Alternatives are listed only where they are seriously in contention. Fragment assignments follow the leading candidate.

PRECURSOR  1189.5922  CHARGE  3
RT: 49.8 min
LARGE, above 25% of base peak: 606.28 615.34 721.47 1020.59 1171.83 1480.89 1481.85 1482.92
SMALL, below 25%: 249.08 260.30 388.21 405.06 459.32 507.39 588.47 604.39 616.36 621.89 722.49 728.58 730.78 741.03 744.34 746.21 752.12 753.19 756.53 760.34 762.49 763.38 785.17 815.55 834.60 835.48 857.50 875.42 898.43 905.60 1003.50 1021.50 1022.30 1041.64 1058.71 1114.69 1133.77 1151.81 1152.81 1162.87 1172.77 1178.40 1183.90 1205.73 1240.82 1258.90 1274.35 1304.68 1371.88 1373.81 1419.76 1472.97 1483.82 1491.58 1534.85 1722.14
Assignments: 260.30: y(2) +LK, 388.21: y(3) +Q, 459.32: y(4) +A, 606.28: y(5) +F, 721.47: y(6) +D, 834.60: y(7) +I, 905.60: y(8) +A, 1020.59: y(9) +D, 1133.77: y(10) +I, 1304.68: y(12) +GN, 1419.76: y(13) +D, 756.53: b(7), 857.50: b(8) +T, 1058.71: b(10) +SN, 1171.83: b(11) +I, 1258.90: b(12) +S, 1371.88: b(13) +L, 1472.97: b(14) +T, 1274.35: b(24)^2, 1480.89: b(28)^2, 588.47: y(5)-H2O, 1003.50: y(9)-NH3, 1041.64: b(10)-NH3, 1240.82: b(12)-H2O, 1151.81: b(22)-H2O^2, 1183.90: precursor-H2O^3, 722.49: y(6) iso1, 1021.50: y(9) iso1, 1172.77: b(11) iso1
Proposed sequence: KAILTQTTSNISLTNADM[+15.9949]NNDGNIDAIDFAQLK
Reliability: 0.99
Modifications: oxidation on M18 | Molecular formula: C150H248N42O56S | Monoisotopic mass: 3565.7570 Da | Mass error: -0.6 ppm | Explained intensity: 50% | Bonds covered: 18 of 32 | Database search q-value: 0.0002 | Protein: Endoglucanase C (celCCC, P37699) | Neutral mass: 3565.755 Da | Stretches of unproven order: K1-T7, S9-N10, N15-N20, G22-N23, L32-K33

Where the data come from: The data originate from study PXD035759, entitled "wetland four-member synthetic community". Peptides were produced with trypsin as the protease. Which instrument and fragmentation? LTQ Orbitrap Elite and HCD. Fragment tolerance: 0.5 m/z.